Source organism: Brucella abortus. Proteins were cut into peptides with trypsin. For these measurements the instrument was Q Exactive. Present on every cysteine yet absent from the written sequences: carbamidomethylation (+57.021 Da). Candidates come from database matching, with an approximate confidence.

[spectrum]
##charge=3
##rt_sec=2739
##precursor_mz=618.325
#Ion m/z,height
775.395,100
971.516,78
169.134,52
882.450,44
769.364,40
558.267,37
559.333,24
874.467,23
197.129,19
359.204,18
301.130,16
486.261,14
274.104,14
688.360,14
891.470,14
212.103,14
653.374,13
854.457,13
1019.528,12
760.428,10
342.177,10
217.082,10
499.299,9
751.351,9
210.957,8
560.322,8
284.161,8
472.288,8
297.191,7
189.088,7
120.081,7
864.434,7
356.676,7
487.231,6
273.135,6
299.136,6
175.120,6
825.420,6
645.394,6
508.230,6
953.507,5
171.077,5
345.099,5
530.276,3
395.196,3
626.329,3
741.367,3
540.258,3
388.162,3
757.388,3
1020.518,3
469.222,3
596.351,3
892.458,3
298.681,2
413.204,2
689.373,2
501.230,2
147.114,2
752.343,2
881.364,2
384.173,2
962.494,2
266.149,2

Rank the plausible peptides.
HYSVAPGGLPVSESLPSR (confidence 99%)

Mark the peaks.
169.134,PV-28 internal
175.120,y1
189.088,SE-28 internal
197.129,PV internal
212.103,PGG internal
217.082,SE internal
266.149,PVS-18 internal
273.135,a2
284.161,PVS internal
301.130,b2
342.177,y3-17
356.676,b7^2
359.204,y3
388.162,b3
413.204,PVSE internal
469.222,b4-18
472.288,y4
486.261,y9^2
487.231,b4
530.276,a5
540.258,b5-18
558.267,b5
688.360,y6
741.367,a8
751.351,b8-18
757.388,y7-18
769.364,b8
775.395,y7
854.457,a9
864.434,b9-18
874.467,y8
882.450,b9
953.507,y9-18
971.516,y9

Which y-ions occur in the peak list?
y1, y3, y4, y6, y7, y8 and y9.